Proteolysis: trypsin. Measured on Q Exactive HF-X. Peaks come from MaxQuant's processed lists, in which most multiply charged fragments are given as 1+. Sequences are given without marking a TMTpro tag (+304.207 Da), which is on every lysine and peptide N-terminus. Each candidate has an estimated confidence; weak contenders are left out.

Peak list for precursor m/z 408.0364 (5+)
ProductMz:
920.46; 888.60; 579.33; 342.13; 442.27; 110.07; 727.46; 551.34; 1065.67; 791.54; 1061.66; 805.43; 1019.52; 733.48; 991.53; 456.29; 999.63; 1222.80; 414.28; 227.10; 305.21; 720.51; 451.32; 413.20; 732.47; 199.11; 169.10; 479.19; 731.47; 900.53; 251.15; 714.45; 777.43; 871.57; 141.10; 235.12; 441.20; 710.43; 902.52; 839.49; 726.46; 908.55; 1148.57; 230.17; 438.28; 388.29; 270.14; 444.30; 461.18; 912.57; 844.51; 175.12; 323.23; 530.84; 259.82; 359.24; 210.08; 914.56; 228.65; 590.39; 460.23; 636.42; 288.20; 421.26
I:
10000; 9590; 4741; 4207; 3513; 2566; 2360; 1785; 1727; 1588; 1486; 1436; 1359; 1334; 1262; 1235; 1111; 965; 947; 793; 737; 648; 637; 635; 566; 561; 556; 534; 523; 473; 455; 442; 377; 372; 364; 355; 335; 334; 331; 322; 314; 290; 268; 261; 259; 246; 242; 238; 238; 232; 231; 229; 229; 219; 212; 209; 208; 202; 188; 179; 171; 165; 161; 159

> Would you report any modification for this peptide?
None.

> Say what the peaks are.
110.07 [Imm-H], 141.10 [int(PA-28)], 169.10 [int(PA)], 199.11 [int(PE-28)], 227.10 [int(PE)], 235.12 [int(HP)], 305.21 [intact tag], 342.13 [int(PED)], 414.28 [a1], 438.28 [int(PALR)], 441.20 [int(PEDV)], 442.27 [b1], 451.32 [y1], 479.19 [int(HPED)], 551.34 [a2], 579.33 [b2], 590.39 [y2-17], 720.51 [y3], 777.43 [a4], 791.54 [y4], 805.43 [b4], 871.57 [y5-17], 888.60 [y5], 920.46 [b5], 991.53 [a6], 999.63 [y6-18], 1019.52 [b6], 1148.57 [b7]

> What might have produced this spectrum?
  HHPEDVEPALRK - near certain, 99%

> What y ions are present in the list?
y1, y3, y4 and y5.

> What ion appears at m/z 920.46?
m/z 920.46: b5, the first 5 residues (HHPED), charge 1+.

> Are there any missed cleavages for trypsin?
Cleavage did not occur after R11; the total is 1.